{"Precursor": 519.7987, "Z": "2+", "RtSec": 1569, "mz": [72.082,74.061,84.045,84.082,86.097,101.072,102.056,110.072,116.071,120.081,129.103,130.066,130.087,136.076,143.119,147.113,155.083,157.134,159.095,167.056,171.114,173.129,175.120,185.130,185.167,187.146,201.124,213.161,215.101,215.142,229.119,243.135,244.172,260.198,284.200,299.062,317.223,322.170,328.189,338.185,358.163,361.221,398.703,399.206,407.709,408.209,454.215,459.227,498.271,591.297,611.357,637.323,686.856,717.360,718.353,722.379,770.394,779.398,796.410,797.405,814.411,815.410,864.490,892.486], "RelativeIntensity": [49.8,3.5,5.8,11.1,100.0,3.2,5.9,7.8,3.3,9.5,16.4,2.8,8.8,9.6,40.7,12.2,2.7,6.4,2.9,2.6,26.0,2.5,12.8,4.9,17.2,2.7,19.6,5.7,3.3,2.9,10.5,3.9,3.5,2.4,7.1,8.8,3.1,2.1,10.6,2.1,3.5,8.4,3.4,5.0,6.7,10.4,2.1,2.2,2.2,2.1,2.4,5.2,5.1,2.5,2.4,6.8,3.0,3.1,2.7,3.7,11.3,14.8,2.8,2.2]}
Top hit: KITSEYGLK
Chance of being right: 0.95
Next best: none
Mods: none; Chemical formula: C47H79N11O15; Share of listed intensity explained: 35%; Bonds covered: 4 of 8; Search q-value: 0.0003; From protein: Adenylate kinase 9 (AK9, Q5TCS8); Residues: 1430-1438; Observed mass: 1037.583 Da; Order not shown by the fragments: K1-I2, T3-Y6
Matched peaks:
  74.061 immonium T
  84.045 immonium E-H2O
  84.082 immonium K-NH3
  86.097 immonium L/I
  102.056 immonium E
  129.103 y1-H2O
  130.087 y1-NH3
  136.076 immonium Y
  147.113 y1
  260.198 y2
  317.223 y3
  399.206 y7 2+
  722.379 b6
  779.398 b7
  797.405 y7
  864.490 a8
  892.486 b8

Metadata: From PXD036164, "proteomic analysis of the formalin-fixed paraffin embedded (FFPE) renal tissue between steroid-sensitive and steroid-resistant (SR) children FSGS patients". Derived from Homo sapiens. Experimental condition: material: kidney biopsy, formalin-fixed paraffin-embedded; clinical group: focal segmental glomerulosclerosis (children). Protease: trypsin. The spectra come from Q Exactive HF, and fragmentation was by HCD.